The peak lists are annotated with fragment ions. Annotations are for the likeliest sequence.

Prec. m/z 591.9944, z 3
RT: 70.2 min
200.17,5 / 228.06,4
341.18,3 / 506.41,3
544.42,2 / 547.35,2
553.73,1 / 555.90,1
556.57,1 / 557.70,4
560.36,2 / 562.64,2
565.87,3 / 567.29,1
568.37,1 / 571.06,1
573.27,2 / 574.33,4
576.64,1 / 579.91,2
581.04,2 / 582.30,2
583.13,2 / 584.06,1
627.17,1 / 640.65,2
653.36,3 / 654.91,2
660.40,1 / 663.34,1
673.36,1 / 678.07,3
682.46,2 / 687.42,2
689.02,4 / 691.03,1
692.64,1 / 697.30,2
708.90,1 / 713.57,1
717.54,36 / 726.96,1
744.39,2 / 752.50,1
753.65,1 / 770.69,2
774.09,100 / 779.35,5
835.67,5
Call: none found
Observed mass: 1772.961 Da

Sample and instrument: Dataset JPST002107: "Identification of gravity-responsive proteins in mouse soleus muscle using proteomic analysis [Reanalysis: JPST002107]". Organism of origin: Mus musculus. The sample: strain: C57BL/6J; material: soleus muscle; treatment: hypergravity. Proteins were proteolysed with trypsin. Measured on LTQ Orbitrap Elite. The fragment scans are low resolution (about ±0.5 m/z).